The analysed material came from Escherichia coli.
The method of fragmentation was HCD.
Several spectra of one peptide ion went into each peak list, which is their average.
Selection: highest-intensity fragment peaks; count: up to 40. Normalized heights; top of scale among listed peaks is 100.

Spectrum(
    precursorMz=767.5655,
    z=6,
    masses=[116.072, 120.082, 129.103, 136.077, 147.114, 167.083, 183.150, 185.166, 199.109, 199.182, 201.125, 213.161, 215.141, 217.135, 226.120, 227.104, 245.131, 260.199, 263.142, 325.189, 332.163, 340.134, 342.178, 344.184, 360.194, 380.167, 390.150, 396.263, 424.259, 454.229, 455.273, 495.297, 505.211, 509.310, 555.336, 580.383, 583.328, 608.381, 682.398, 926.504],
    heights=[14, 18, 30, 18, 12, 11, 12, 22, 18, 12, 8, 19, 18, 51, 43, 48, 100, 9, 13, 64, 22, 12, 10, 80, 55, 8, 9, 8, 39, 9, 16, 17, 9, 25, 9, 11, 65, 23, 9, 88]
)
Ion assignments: 147.114 (y1) | 260.199 (y2) | 213.161 (b2) | 129.103 (y1-H2O) | 185.166 (a2) | 136.077 (imm Y)
Assignment: VLLLDNLSDYIKPGMSVEAIQGIIASMKGDYEDRVDDYIIK [0.60]